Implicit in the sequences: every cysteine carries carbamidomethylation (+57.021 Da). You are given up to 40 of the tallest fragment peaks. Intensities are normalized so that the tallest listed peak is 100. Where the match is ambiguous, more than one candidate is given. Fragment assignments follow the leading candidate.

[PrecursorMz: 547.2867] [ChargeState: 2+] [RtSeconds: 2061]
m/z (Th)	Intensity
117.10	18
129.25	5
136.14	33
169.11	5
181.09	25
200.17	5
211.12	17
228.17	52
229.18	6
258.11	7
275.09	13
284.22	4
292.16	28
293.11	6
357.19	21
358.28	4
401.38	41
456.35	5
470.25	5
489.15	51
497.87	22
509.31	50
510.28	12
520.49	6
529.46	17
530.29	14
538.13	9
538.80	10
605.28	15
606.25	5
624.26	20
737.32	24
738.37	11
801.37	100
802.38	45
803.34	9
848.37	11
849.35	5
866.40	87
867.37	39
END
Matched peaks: 284.22 y2+, 509.31 y5+, 624.26 y6+, 737.32 y7+, 866.40 y8+, 497.87 y9++, 228.17 b2+, 357.19 b3+, 470.25 b4+, 848.37 y8-H2O+, 211.12 b2-NH3+, 200.17 a2+, 538.13 precursor-H2O++, 358.28 b3+ M+1, 510.28 y5+ M+1, 738.37 y7+ M+1, 867.37 y8+ M+1
Likeliest peptide: VQELDPAGHK (confidence 0.99)
Monoisotopic mass: 1092.5564 Da
Mass error: +2.3 ppm
Matched intensity: 46%
Bonds covered: 6 of 9
Neutral mass: 1092.559 Da
Order not shown by the fragments: P6-G8, H9-K10

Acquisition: The peptides come from proteins digested with trypsin. For these spectra the fragmentation method was HCD. Expect fragment mass errors of up to 0.5 m/z.